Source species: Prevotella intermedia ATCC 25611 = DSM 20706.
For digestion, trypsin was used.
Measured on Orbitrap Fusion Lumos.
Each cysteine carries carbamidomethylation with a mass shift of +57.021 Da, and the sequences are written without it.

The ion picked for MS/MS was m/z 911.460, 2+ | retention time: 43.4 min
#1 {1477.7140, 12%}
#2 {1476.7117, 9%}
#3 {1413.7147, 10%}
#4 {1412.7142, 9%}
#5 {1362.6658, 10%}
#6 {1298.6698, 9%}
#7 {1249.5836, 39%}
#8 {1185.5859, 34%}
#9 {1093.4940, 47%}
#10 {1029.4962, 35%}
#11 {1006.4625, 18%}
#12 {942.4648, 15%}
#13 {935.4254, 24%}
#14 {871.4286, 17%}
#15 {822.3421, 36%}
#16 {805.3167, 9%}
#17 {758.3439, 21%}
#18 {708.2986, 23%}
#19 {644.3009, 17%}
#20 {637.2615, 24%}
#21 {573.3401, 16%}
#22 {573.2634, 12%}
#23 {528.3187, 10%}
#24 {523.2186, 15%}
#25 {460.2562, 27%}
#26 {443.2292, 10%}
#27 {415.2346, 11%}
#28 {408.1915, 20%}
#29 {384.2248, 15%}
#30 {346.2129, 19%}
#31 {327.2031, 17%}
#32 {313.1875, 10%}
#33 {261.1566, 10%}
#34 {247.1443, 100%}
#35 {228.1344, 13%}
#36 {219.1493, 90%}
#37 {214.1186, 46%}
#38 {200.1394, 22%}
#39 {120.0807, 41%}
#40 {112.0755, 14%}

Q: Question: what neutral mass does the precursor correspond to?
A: M = (m/z − 1.00728) × 2 = 1820.905 Da.

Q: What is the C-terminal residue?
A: K, lysine.

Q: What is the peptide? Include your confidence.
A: FVVNIK[Formyl]SALNANDM[Oxidation]NK (prob. 0.90)

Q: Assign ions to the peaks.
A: 247.1443 = b2 | 219.1493 = a2 | 1093.4940 = y10 | 214.1186 = internal VN | 120.0807 = imm F | 1249.5836 = y11 | 822.3421 = y7 | 1029.4962 = y10-CH4SO | 1185.5859 = y11-CH4SO | 460.2562 = b4 | 935.4254 = y8 | 637.2615 = y5 | 708.2986 = y6 | 200.1394 = internal NI-CO | 758.3439 = y7-CH4SO | 408.1915 = y3 | 346.2129 = b3 | 1006.4625 = y9 | 871.4286 = y8-CH4SO | 327.2031 = internal VNI | 644.3009 = y6-CH4SO | 573.3401 = b5 | 942.4648 = y9-CH4SO | 384.2248 = internal NIK[Formyl] | 523.2186 = y4 | 228.1344 = internal NI | 573.2634 = y5-CH4SO | 1477.7140 = y13 13C | 1413.7147 = y13-CH4SO 13C | 1362.6658 = y12 | 261.1566 = y2 | 443.2292 = b4-NH3 | 313.1875 = internal VVN | 1412.7142 = y13-CH4SO | 805.3167 = y7-NH3 | 1476.7117 = y13 | 1298.6698 = y12-CH4SO

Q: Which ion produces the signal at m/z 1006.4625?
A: The ion at m/z 1006.4625 is y9, corresponding to the last 9 residues (ALNANDMNK), charge 1+.

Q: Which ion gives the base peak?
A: It is b2 at m/z 247.1443: the first 2 residues (FV), charge 1+.